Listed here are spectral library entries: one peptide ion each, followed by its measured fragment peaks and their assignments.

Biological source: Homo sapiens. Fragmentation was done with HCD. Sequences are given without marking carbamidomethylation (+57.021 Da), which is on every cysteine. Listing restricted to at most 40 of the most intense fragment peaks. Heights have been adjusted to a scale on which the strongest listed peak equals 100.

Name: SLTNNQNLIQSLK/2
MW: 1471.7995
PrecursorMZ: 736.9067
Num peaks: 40
120.081 9
129.102 22 y(1)-H2O
130.086 12 y(1)-NH3
136.076 8
147.113 33 y(1)
173.128 100 a(2)
198.087 6 int(TN-H2O)
201.123 41 b(2)
216.098 17 int(TN)
228.134 7 int(NL)
260.196 19 y(2)
284.160 9 b(3)-H2O
302.170 12 b(3)
311.171 6
312.155 13
313.113 7
330.165 11
347.228 47 y(3)
357.151 9 int(NNQ)
457.276 15 y(4)-H2O
458.260 21 y(4)-NH3
459.223 10
470.233 7 int(NQNL)
475.286 49 y(4)
550.281 9
584.278 7
588.370 41 y(5)
668.298 6
701.454 22 y(6)
815.497 34 y(7)
926.528 11 y(8)-NH3
943.557 15 y(8)
1040.571 6 y(9)-NH3
1057.597 25 y(9)
1099.554 14
1154.612 7 y(10)-NH3
1171.639 14 y(10)
1182.602 7
1255.663 10 y(11)-NH3
1272.686 18 y(11)
Est. probability: 0.99

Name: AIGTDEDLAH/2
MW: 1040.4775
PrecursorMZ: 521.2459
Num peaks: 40
102.055 8 imm E
104.053 9
110.072 34 imm H
120.081 13
129.102 27
130.086 12
131.082 3 int(GT-CO)
136.076 22
137.117 8
143.118 3
147.113 14
155.128 8
156.077 33 y(1)
157.134 100 a(2)
159.077 6 int(GT)
174.055 3
175.119 7
185.128 23 b(2)
187.090 8
209.103 5 y(2)-H2O
227.114 20 y(2)
233.164 3
242.151 3 b(3)
244.093 5
245.077 3 int(DE)
258.145 3
262.139 10
301.061 5
340.197 6 y(3)
360.103 3 int(DED)
409.208 3
420.178 7 y(8)-H2O²⁺
455.223 3 y(4)
584.264 6 y(5)
699.291 3 y(6)
769.350 6
839.349 3 y(8)-H2O
840.352 3 y(8)-H2O isotope
857.364 26 y(8)
932.405 7
Est. probability: 0.99